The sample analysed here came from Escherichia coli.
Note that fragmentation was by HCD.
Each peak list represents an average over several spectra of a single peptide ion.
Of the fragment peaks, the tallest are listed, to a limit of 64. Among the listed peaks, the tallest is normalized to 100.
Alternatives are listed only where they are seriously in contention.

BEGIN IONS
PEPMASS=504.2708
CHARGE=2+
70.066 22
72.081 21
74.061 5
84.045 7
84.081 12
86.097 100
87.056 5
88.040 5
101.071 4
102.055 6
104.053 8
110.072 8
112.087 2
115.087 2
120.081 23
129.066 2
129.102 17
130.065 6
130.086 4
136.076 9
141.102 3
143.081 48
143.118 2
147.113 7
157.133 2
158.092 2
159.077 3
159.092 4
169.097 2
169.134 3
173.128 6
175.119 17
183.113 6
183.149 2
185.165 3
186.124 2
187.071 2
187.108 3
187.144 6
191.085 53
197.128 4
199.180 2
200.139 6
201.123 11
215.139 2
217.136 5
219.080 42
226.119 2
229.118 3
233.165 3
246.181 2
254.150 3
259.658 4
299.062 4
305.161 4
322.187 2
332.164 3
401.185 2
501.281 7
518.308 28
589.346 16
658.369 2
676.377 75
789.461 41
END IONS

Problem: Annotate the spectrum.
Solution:
175.119 → y1 +R
322.187 → y2 +F
518.308 → y4 +PV
259.658 → y4^2
589.346 → y5 +A
676.377 → y6 +S
789.461 → y7 +I
219.080 → b2 +SM
332.164 → b3 +I
158.092 → y1-NH3
305.161 → y2-NH3
501.281 → y4-NH3
658.369 → y6-H2O
401.185 → b4-H2O
191.085 → a2
141.102 → int AP-CO
159.077 → int SA
169.097 → int AP
169.134 → int PV-CO
173.128 → int IS-CO
183.113 → int IS-H2O
197.128 → int PV
201.123 → int IS
70.066 → imm(P)
72.081 → imm(V)
86.097 → imm(L/I)
104.053 → imm(M)
112.087 → imm(R-NH3)
120.081 → imm(F)

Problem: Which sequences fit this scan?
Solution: SMISAPVFR
Est. probability: 0.99

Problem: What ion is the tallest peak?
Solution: m/z 86.097 is imm(L/I): the immonium ion of leucine or isoleucine.

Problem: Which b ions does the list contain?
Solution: b2 and b3.

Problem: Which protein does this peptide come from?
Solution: Acyl-coenzyme A dehydrogenase (fadE, Q47146), residues 66 to 74.

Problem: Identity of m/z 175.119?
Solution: Peak at m/z 175.119, assigned y1: the last residue (R), charge 1+.